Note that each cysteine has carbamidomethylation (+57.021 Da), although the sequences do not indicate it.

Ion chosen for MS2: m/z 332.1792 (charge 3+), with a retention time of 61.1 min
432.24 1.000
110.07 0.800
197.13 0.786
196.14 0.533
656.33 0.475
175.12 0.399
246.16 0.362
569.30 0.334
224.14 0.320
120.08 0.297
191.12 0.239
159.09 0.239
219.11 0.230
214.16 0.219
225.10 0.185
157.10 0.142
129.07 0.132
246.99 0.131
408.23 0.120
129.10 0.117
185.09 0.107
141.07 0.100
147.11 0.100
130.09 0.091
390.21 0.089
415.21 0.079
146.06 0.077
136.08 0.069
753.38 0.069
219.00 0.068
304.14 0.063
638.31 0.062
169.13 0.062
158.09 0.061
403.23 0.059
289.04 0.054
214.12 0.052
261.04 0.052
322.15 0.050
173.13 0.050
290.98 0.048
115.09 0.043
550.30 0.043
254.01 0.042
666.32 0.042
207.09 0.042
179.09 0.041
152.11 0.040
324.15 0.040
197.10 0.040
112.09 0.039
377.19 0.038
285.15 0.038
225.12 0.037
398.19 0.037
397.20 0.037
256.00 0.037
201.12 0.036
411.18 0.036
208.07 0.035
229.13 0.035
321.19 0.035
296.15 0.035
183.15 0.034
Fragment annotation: 175.12 -> y_1 +R; 246.16 -> y_2 +A; 432.24 -> y_3 +W; 569.30 -> y_4 +H; 285.15 -> y_4 2+; 656.33 -> y_5 +S; 753.38 -> y_6 +P; 377.19 -> y_6 2+; 158.09 -> y_1-NH3; 229.13 -> y_2-NH3; 415.21 -> y_3-NH3; 638.31 -> y_5-H2O; 224.14 -> b_2-H2O; 225.12 -> b_2-NH3; 321.19 -> b_3-H2O; 408.23 -> b_4-H2O; 214.16 -> a_2; 157.10 -> internal PS-CO; 185.09 -> internal PS; 197.10 -> internal SH-CO; 207.09 -> internal SH-H2O; 225.10 -> internal SH; 296.15 -> internal HW-CO; 304.14 -> internal PSH-H2O; 322.15 -> internal PSH; 324.15 -> internal HW; 411.18 -> internal SHW; 110.07 -> immonium H; 112.09 -> immonium R-NH3; 159.09 -> immonium W
Candidates:
1. QLPSHWAR: 99%
PTMs: none
Calculated mass: 993.5144 Da
From protein: Lysine-specific demethylase 4D (KDM4D, Q6B0I6)
Residues: 376-383
Protein's organism: Homo sapiens
Neutral mass: 993.516 Da

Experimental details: Biological source: Homo sapiens. Recorded for this sample: strain: HEK293T; material: cells; method: Q Exactive, data-dependent MS/MS. Protease: trypsin. Peptide fragmentation: HCD.